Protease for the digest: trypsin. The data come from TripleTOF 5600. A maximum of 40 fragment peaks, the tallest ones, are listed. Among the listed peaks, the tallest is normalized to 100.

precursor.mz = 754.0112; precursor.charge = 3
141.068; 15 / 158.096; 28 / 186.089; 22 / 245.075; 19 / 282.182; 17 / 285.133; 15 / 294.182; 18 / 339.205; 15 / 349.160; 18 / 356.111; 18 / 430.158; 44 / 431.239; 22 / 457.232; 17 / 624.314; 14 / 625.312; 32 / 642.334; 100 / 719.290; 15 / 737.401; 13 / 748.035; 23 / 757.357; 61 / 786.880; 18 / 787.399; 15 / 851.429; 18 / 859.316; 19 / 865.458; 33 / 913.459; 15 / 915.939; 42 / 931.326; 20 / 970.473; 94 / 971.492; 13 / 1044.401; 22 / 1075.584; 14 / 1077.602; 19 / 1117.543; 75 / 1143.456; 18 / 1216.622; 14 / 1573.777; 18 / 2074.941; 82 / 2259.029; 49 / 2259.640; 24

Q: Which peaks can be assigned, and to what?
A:
294.182	y(2)
431.239	y(3)
642.334	y(5)
757.357	y(6)
913.459	y(8)
457.232	y(8)^2
970.473	y(9)
1117.543	y(10)
1216.622	y(11)
786.880	y(15)^2
851.429	y(16)^2
915.939	y(17)^2
2074.941	y(19)
186.089	b(2)
430.158	b(4)
931.326	b(9)
1044.401	b(10)
625.312	y(5)-NH3
245.075	int. DE
285.133	int. HF
349.160	int. PNH

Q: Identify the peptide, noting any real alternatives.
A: NADEEEGGELVFGGVDPNHFK (very strong, 99%)

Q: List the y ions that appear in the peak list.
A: y2, y3, y5, y6, y8, y9, y10, y11, y15, y16, y17 and y19.